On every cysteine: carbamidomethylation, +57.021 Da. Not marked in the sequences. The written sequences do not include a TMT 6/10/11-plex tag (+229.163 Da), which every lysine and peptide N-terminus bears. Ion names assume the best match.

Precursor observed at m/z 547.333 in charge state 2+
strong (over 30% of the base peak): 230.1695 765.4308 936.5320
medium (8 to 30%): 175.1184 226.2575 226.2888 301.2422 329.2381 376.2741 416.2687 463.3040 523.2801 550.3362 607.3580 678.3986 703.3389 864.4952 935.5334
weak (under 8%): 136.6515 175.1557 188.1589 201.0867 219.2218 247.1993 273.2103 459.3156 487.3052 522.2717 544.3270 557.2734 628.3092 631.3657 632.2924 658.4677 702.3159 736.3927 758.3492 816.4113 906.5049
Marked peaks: intact tag = 230.1695; a1+ = 301.2422; b1+ = 329.2381; y1+ = 376.2741; b2+ = 416.2687; a3+ = 459.3156; y2+ = 463.3040; b3+ = 487.3052; b4+ = 544.3270; y3+ = 550.3362; y4+ = 607.3580; b5+ = 631.3657; y5+ = 678.3986; y6+ = 765.4308
Leading candidate: VSAGSSK - 0.99
Modifications: only the fixed ones | Formula: C41[13C]8H86N10[15N]2O15 | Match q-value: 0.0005 | Protein: CLIP-associating protein 2 (CLASP2, O75122)

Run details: The sample originates from Homo sapiens. Conditions of this sample: strain: SaOS-2; material: osteosarcoma cells; tmt mix: MST4 overexpression and empty vector control, three replicates each. Proteolysis was carried out with trypsin. Tandem mass spectra were obtained on Orbitrap Fusion by means of HCD fragmentation.